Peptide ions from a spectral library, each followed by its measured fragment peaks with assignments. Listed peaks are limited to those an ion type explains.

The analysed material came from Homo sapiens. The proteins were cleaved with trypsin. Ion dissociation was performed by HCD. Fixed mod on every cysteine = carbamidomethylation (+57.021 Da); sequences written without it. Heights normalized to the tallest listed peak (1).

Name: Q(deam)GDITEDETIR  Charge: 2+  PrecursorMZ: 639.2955
- 169.061=0.03 "b2-18"
- 173.055=0.05 "int GD"
- 175.119=0.10 "y1"
- 187.071=0.04 "b2"
- 187.143=0.02 "int IT-28"
- 215.138=0.03 "int IT"
- 286.142=0.03 "int GDI"
- 288.203=0.03 "y2"
- 302.098=0.29 "b3"
- 387.190=0.17 "a4"
- 389.252=0.10 "y3"
- 415.181=0.05 "b4"
- 432.209=0.02 "y7(2+)"
- 518.293=0.16 "y4"
- 565.766=0.05 "y10-18(2+)"
- 630.295=0.11 "parent-18(2+)"
- 633.321=0.25 "y5"
- 762.364=0.40 "y6"
- 845.392=0.03 "y7-18"
- 863.410=1.00 "y7"
- 976.497=0.17 "y8"
Est. probability: 99%

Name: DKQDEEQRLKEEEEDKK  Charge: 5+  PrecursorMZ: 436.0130
- 101.071=0.08 "imm Q"
- 102.055=0.50 "imm E"
- 129.102=1.00 "y1-18"
- 129.594=0.15 "y2-17(2+)"
- 130.086=0.17 "y1-17"
- 138.107=0.08 "y2(2+)"
- 147.112=0.21 "y1"
- 195.621=0.19 "y3(2+)"
- 226.118=0.25 "b2-18"
- 227.102=0.04 "b2-17"
- 241.081=0.09 "int EE-18"
- 244.129=0.15 "b2"
- 257.197=0.05 "y2-18"
- 259.092=0.05 "int EE"
- 275.207=0.29 "y2"
- 315.658=0.05 "y5-18(2+)"
- 355.161=0.04 "b3-17"
- 372.187=0.10 "b3"
- 380.179=0.04 "y6-18(2+)"
- 390.234=0.06 "y3"
- 432.410=0.04 "parent-18(5+)"
- 432.610=0.10 "parent-17(5+)"
- 432.808=0.08 "parent-17(5+) M+1"
- 433.009=0.04 "parent-17(5+) M+2"
- 444.700=0.07 "y7-18(2+)"
- 470.185=0.05 "b4-17"
- 477.919=0.09 "y11(3+)"
- 487.214=0.15 "b4"
- 520.932=0.11 "y12(3+)"
- 563.947=0.04 "y13(3+)"
- 648.319=0.04 "y5"
Est. probability: 99%

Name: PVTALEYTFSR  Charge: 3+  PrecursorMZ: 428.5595
- 102.056=0.20 "imm E"
- 120.081=0.46 "imm F"
- 136.076=1.00 "imm Y"
- 145.097=0.06 "int TA-28"
- 157.134=0.04 "int AL-28"
- 158.093=0.08 "y1-17"
- 169.134=0.26 "a2"
- 173.093=0.08 "int TA"
- 173.129=0.04 "int VT-28"
- 175.120=0.28 "y1"
- 185.129=0.04 "int AL"
- 197.129=0.20 "b2"
- 201.124=0.09 "int VT"
- 221.129=0.12 "int TF-28"
- 237.124=0.05 "int YT-28"
- 243.134=0.06 "int LE"
- 245.125=0.15 "y2-17"
- 247.108=0.05 "int YT-18"
- 249.124=0.04 "int TF"
- 262.151=0.21 "y2"
- 265.119=0.05 "int YT"
- 280.166=0.16 "b3-18"
- 286.176=0.04 "int TAL"
- 298.176=0.20 "b3"
- 341.219=0.04 "a4"
- 351.203=0.17 "b4-18"
- 369.214=0.30 "b4"
- 391.206=0.05 "y3-18"
- 392.193=0.06 "y3-17"
- 409.220=0.39 "y3"
- 454.303=0.07 "a5"
- 482.298=0.08 "b5"
- 510.268=0.42 "y4"
- 611.341=0.05 "b6"
- 655.321=0.10 "y5-18"
- 673.332=0.21 "y5"
- 784.362=0.09 "y6-18"
Est. probability: 99%